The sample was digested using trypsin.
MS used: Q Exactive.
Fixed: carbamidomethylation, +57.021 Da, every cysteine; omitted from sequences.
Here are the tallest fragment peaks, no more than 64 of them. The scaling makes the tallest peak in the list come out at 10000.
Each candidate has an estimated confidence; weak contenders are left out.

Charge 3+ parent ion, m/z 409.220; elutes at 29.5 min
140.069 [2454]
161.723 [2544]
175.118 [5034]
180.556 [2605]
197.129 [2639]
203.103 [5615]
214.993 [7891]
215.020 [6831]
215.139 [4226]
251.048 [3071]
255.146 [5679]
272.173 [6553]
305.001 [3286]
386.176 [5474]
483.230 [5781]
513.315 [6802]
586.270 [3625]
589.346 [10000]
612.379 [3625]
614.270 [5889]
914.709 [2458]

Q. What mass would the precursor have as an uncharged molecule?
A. The m/z less the proton mass (1.00728), all multiplied by 3, is 1224.638 Da.

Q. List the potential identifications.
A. RNDPMVQIPR
Match confidence: 99%

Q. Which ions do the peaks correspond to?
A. 175.118 -> y1, 255.146 -> y2-NH3, 272.173 -> y2, 386.176 -> b3, 483.230 -> b4, 513.315 -> y4, 612.379 -> y5, 614.270 -> b5

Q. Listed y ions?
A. y1, y2, y4 and y5.